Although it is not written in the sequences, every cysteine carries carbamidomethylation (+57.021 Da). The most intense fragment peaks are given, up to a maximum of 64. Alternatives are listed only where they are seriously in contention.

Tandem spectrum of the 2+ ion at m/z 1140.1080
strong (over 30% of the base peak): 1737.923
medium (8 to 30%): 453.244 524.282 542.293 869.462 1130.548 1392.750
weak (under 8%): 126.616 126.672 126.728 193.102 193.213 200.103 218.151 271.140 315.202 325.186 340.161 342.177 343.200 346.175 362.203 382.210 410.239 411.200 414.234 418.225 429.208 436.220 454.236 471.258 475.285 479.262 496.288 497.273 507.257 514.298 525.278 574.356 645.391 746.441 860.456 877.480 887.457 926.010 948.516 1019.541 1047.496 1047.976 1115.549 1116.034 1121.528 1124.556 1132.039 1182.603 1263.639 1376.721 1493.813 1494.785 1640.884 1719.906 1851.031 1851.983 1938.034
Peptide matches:
  AQAASLPFTPIYAAMTAVINTK [0.99]
Modified residues: none
Calculated mass: 2278.2031 Da
Matched intensity: 69%
Backbone bonds with an ion: 17 of 21
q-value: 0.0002
Protein match: Pre-mRNA-splicing factor cwf22 (cwf22, Q9P6R9)
Position in protein: 165-186
Taxon: Schizosaccharomyces pombe
Stretches of unproven order: A1-Q2, P10-I11, N20-K22
Annotated peaks:
  200.10 b2
  271.14 b3
  342.18 b4
  346.18 PFT internal
  362.20 y3
  411.20 b5-H2O
  429.21 b5
  475.29 y4
  514.30 a6
  524.28 b6-H2O
  542.29 b6
  574.36 y5
  645.39 y6
  746.44 y7
  860.46 y8-NH3
  869.46 y16++
  877.48 y8
  887.46 b9
  926.01 y17++
  948.52 y9
  1019.54 y10
  1182.60 y11
  1392.75 y13
  1493.81 y14
  1640.88 y15
  1719.91 y16-H2O
  1737.92 y16
  1938.03 y18

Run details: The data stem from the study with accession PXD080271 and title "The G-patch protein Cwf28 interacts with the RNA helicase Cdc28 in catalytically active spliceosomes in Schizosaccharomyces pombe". Taxon: Schizosaccharomyces pombe. The sample: strain: h- cwf28-TAP::KanMX4; genotype: Cwf28 C-terminally TAP-tagged; material: tandem affinity purification eluate from cells; treatment: bait: Cwf28-TAP; medium: YE + 5S, 32 °C; extract: tandem affinity purification, tryptic digest. Digested with trypsin. Instrument: LTQ Orbitrap Elite, HCD.